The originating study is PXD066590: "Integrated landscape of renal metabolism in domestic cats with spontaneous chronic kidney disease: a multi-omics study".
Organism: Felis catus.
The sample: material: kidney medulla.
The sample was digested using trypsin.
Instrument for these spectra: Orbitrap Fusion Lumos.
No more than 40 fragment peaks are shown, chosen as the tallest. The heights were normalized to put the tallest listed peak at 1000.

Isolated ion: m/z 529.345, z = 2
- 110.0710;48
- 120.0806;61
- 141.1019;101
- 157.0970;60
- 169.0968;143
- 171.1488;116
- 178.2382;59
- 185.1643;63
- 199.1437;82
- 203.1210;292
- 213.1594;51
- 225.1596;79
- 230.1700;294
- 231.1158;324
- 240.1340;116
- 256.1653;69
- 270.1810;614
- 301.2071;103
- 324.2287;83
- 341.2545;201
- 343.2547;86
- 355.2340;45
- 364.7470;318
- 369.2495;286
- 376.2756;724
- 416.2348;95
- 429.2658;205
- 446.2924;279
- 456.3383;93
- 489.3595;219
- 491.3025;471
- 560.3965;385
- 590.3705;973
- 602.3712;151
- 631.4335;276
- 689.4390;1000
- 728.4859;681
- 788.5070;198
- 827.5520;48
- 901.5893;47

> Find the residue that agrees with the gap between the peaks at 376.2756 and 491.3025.
Observed 115.0269, residue mass 115.0269, matched to aspartate (D).

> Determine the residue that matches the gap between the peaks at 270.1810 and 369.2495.
The gap is 99.0685, which matches valine (V), residue mass 99.0684.

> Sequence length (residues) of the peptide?
Residue count: 8.

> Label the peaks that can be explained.
376.2756 [y1 +K(+229.16)] | 491.3025 [y2 +D] | 590.3705 [y3 +V] | 689.4390 [y4 +V] | 788.5070 [y5 +V] | 901.5893 [y6 +L] | 157.0970 [b2 +VG] | 270.1810 [b3 +L] | 369.2495 [b4 +V] | 341.2545 [a4] | 171.1488 [internal-VV-CO] | 185.1643 [internal-LV-CO] | 199.1437 [internal-VV] | 213.1594 [internal-LV] | 230.1700 [whole tag]

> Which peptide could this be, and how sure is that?
VGLVVVDK(+229.16)
Assignment confidence: very high, 99%